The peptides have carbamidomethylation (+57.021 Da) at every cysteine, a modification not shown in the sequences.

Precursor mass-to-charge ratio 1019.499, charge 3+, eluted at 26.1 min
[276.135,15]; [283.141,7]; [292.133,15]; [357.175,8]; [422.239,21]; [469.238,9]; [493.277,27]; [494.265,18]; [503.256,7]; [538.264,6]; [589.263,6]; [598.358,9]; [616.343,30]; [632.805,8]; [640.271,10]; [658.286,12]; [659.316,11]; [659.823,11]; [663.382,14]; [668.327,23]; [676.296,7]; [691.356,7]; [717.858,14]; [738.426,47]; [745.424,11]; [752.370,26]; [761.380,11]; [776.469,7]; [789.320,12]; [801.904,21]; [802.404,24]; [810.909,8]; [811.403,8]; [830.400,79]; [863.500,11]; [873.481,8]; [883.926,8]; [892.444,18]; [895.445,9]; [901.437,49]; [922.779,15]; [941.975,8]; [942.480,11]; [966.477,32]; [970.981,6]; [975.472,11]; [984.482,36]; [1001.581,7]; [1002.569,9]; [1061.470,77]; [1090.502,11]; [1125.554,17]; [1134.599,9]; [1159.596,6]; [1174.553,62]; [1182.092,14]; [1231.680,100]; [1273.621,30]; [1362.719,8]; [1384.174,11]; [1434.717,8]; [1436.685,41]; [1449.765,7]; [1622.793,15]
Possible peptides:
1. FQPSHVQAAPNSAVSVYVICAPTEQEAR, probability 0.99
Monoisotopic mass: 3055.4822 Da
Intensity explained: 54%
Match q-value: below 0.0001
From protein: Luciferase-like monooxygenase (MXAN_3632, Q1D6A4)
Position in protein: 208-235
Organism: Myxococcus xanthus
Neutral mass: 3055.475 Da
Identified fragments:
[276.135,15] b2; [283.141,7] internal APN; [292.133,15] none; [357.175,8] none; [422.239,21] none; [469.238,9] internal PNSAV; [493.277,27] none; [494.265,18] none; [503.256,7] y4; [538.264,6] none; [589.263,6] none; [598.358,9] none; [616.343,30] none; [632.805,8] b12^2; [640.271,10] none; [658.286,12] none; [659.316,11] b13-18^2; [659.823,11] b13-18^2+i; [663.382,14] none; [668.327,23] b13^2; [676.296,7] none; [691.356,7] none; [717.858,14] b14^2; [738.426,47] none; [745.424,11] none; [752.370,26] b15-18^2; [761.380,11] b15^2; [776.469,7] none; [789.320,12] none; [801.904,21] b16-18^2; [802.404,24] b16-17^2; [810.909,8] b16^2; [811.403,8] b16^2+i; [830.400,79] y7; [863.500,11] none; [873.481,8] none; [883.926,8] b17-17^2; [892.444,18] b17^2; [895.445,9] b8; [901.437,49] y8; [922.779,15] none; [941.975,8] b18^2; [942.480,11] b18^2+i; [966.477,32] b9; [970.981,6] none; [975.472,11] none; [984.482,36] none; [1001.581,7] none; [1002.569,9] none; [1061.470,77] y9; [1090.502,11] none; [1125.554,17] none; [1134.599,9] none; [1159.596,6] none; [1174.553,62] y10; [1182.092,14] none; [1231.680,100] none; [1273.621,30] y11; [1362.719,8] none; [1384.174,11] none; [1434.717,8] b14; [1436.685,41] y12; [1449.765,7] none; [1622.793,15] y14
Probably mixed in: EVQMTSMPPEAVPPGVAAAR [z=2] - b3 357.175, b5 589.263, b6 676.296, y8 738.426, y13 1231.680, y14 1362.719

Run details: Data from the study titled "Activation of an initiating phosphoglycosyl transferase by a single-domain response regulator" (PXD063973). Sample origin: Myxococcus xanthus DK 1622. Recorded for this sample: strain: DK1622 background; material: cells. For digestion, trypsin was used. Spectra were acquired by HCD fragmentation; the instrument was Orbitrap Exploris 480.